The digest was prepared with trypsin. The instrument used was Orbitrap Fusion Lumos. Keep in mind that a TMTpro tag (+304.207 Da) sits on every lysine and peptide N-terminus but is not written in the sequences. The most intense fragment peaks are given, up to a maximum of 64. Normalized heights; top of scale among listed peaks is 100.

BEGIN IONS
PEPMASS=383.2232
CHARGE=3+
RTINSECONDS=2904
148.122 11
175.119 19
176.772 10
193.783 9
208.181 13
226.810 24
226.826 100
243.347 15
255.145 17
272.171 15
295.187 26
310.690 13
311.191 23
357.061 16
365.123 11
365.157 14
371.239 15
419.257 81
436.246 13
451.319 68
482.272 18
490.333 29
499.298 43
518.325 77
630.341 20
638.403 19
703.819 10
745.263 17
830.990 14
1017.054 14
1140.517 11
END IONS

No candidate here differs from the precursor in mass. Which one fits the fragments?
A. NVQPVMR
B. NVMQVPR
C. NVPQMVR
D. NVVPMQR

Answer: B
Count the b and y ions that match: 4 for A, 7 for B, 4 for C and 4 for D.

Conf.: very strong
What each peak is: y1 175.119, y2 272.171, y3 371.239, y4 499.298, y5 630.341, b1 419.257, b2 518.325, y2-17 255.145, y4-17 482.272, a2 490.333